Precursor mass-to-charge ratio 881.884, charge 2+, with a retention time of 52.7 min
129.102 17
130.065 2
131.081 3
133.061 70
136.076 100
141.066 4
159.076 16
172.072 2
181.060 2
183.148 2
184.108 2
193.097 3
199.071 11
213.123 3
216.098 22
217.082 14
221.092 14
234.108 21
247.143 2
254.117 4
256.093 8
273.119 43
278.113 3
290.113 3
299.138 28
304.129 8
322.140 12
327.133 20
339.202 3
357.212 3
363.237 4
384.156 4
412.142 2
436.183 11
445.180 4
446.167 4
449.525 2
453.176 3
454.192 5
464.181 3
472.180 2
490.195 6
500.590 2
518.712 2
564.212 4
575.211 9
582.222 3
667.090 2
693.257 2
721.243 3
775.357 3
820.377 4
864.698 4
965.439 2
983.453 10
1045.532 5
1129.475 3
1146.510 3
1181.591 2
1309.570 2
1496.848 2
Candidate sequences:
1) KVEEGNYYYYYGTN	very strong
Monoisotopic mass: 1761.7522 Da; Intensity explained: 78%; Cleavages seen: 7 of 13; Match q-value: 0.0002; Protein: non-specific protein-tyrosine kinase (ywqD, A0A0B6A6P9); Observed mass: 1761.753 Da
Peaks accounted for: 131.081: int GT-CO, 133.061: y_1, 136.076: Imm-Y, 141.066: int GT-H2O, 159.076: int GT, 172.072: int GN, 193.097: int YG-CO, 216.098: y_2-H2O, 217.082: y_2-NH3, 221.092: int YG, 234.108: y_2, 273.119: y_3-H2O, 278.113: int NY, 299.138: int YY-CO, 304.129: int YGT-H2O, 322.140: int YGT, 327.133: int YY, 339.202: b_3-H2O, 357.212: b_3, 384.156: int YYG, 436.183: y_4-H2O, 454.192: y_4, 490.195: int YYY, 820.377: b_7, 965.439: b_8-H2O, 983.453: b_8, 1129.475: b_9-NH3, 1146.510: b_9, 1309.570: b_10

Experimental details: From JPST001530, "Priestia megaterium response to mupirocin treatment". The analysed material came from Priestia megaterium NBRC 15308 = ATCC 14581. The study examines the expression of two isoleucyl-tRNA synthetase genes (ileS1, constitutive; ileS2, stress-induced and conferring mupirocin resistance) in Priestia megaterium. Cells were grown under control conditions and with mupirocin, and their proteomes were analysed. Recorded for this sample: strain: NBRC 15308 (ATCC 14581). Protease: trypsin. Instrument used: Q Exactive.